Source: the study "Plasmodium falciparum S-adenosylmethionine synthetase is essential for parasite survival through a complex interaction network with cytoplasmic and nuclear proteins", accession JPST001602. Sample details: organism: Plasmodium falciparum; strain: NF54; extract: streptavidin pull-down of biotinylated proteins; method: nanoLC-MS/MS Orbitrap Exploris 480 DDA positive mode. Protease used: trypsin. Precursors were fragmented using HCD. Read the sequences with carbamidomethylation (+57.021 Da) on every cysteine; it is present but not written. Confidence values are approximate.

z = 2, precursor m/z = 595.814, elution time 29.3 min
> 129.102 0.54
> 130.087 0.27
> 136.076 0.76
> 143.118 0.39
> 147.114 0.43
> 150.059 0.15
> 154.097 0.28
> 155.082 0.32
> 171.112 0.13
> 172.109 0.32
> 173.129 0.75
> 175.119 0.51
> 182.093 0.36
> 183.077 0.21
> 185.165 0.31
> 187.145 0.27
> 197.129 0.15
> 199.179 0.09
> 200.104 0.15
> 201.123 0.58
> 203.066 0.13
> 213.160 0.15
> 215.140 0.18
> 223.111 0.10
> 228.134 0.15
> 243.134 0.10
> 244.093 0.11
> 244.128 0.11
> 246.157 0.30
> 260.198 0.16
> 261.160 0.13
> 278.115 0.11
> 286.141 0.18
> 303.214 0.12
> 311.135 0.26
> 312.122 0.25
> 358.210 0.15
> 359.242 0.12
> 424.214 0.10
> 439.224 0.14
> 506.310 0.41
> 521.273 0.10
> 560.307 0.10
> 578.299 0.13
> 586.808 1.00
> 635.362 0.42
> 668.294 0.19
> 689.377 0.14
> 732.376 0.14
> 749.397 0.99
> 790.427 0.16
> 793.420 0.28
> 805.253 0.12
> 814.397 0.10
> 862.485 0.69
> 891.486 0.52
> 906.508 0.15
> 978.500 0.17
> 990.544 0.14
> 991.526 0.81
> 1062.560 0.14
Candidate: QAELNEFLAR (prob. 0.99)
PTMs: none; Elemental formula: C52H83N15O17; Share of listed intensity explained: 47%; Backbone bonds with an ion: 9 of 9; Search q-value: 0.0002; Order taken from the database: none
Explained peaks: 586.808 is precursor-H2O++, 749.397 is y6, 991.526 is y8, 862.485 is y7, 175.119 is y1, 635.362 is y5, 506.310 is y4, 182.093 is b2-H2O, 172.109 is a2, 246.157 is y2, 311.135 is b3-H2O, 312.122 is b3-NH3, 183.077 is b2-NH3, 668.294 is b6-NH3, 215.140 is internal EL-CO, 200.104 is b2, 228.134 is internal LN, 1062.560 is y9, 732.376 is y6-NH3, 261.160 is internal FL, 359.242 is y3, 244.093 is internal NE, 424.214 is b4-H2O, 243.134 is internal EL